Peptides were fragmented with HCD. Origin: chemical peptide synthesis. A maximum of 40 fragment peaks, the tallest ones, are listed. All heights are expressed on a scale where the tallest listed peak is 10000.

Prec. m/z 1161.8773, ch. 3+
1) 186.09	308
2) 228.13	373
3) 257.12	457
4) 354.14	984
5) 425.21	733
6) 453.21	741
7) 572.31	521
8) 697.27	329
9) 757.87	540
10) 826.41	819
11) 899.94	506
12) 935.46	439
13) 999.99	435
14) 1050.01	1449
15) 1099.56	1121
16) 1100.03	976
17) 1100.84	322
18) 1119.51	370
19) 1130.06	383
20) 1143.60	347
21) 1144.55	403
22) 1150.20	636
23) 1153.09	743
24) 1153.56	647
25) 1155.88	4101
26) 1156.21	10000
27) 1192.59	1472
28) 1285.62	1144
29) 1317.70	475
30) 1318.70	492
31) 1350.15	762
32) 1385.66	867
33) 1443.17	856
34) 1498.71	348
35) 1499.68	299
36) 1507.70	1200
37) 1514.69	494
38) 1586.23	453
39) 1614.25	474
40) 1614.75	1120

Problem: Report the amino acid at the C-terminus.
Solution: It is arginine (R).

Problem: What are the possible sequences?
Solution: QGAGGVEDAEWWVTQAFHQQDVEQGHVRYR (0.99)

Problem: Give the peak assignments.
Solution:
* 1143.60 = y(9)
* 572.31 = y(9) 2+
* 757.87 = y(12) 2+
* 826.41 = y(13) 2+
* 899.94 = y(14) 2+
* 935.46 = y(15) 2+
* 1050.01 = y(17) 2+
* 1099.56 = y(18) 2+
* 1192.59 = y(19) 2+
* 1285.62 = y(20) 2+
* 1350.15 = y(21) 2+
* 1385.66 = y(22) 2+
* 1443.17 = y(23) 2+
* 1507.70 = y(24) 2+
* 1614.25 = y(27) 2+
* 186.09 = b(2)
* 257.12 = b(3)
* 1614.75 = b(15)
* 1498.71 = y(24)-H2O 2+
* 354.14 = b(5)-NH3
* 453.21 = b(6)-NH3
* 697.27 = b(8)-NH3
* 1155.88 = p-H2O 3+
* 1156.21 = p-NH3 3+